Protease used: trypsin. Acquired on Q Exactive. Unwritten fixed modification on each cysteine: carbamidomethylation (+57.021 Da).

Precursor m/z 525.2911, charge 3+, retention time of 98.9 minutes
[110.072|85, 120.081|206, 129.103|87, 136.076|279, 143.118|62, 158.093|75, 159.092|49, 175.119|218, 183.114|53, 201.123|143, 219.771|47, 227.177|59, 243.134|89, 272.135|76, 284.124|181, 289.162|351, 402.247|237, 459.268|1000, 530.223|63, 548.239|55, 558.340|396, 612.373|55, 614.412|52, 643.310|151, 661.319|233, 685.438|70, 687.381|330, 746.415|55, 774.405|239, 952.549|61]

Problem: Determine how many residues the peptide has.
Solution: It has 15 residues.

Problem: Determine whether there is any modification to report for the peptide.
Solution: No, none.

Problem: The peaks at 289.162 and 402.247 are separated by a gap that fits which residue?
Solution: Peak-to-peak difference 113.085; matches leucine or isoleucine (L/I), residue mass 113.084.

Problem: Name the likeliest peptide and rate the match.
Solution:
1. IPADYTLLEVGLGGR (prob. 0.99)

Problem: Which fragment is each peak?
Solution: y(5) at 459.268, y(6) at 558.340, y(3) at 289.162, y(7) at 687.381, immonium Y at 136.076, b(7) at 774.405, y(4) at 402.247, b(6) at 661.319, y(1) at 175.119, int PAD at 284.124, b(6)-18 at 643.310, int LE at 243.134, y(3)-17 at 272.135, y(1)-17 at 158.093, int LL at 227.177, int PADYT at 548.239, a(7) at 746.415

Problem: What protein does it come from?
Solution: Dihydrofolate synthase/folylpolyglutamate synthase (Pden_1988, A1B3I6), residues 130 to 144.

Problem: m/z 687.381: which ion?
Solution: The ion y(7) gives the peak at m/z 687.381; it corresponds to the last 7 residues (EVGLGGR), charge 1+.